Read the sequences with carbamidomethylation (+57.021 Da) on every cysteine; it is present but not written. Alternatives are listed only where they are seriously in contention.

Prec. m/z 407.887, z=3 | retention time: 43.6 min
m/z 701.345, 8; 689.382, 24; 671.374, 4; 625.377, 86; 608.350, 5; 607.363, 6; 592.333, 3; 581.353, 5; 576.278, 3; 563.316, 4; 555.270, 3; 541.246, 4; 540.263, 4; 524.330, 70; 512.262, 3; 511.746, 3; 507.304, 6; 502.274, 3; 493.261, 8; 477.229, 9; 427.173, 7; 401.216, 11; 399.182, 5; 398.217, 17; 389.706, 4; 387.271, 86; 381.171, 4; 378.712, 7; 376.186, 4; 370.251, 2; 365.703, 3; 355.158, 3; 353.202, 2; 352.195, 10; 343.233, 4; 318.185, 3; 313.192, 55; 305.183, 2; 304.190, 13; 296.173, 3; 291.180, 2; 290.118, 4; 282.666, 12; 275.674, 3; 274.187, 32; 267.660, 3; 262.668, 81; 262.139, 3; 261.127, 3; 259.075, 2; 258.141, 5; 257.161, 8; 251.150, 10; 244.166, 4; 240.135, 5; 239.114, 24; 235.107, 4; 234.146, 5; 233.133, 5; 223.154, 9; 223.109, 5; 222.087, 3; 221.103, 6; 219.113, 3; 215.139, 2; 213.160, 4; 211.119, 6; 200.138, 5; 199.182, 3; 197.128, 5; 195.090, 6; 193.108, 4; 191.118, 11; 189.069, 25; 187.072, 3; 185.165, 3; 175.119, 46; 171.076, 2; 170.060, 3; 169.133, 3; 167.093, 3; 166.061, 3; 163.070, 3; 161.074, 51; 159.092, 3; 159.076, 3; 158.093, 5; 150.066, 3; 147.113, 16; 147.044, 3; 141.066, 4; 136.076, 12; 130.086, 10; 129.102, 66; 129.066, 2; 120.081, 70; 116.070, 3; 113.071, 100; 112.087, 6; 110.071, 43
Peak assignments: imm(F) = 120.081, y1-H2O = 129.102, y1-NH3 = 130.086, y1 = 147.113, a2 = 191.118, b2 = 219.113, y2 = 234.146, y3 = 305.183, y5 = 493.261, y10++ = 502.274, y6 = 592.333, y7-H2O = 671.374, y7 = 689.382
Peptide candidates:
- FADAKPVSTASK, 90%
Elemental formula: C54H88N14O18; Explained intensity: 17%; Protein: Cytoskeleton-associated protein 2 (Ckap2, Q3V1H1); Protein positions: 235-246; Taxon: Mus musculus

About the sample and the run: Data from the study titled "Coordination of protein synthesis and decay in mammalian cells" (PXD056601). The specimen is from Mus musculus. Peptides were produced with trypsin as the protease. Spectra from Orbitrap Exploris 480, fragmentation method HCD.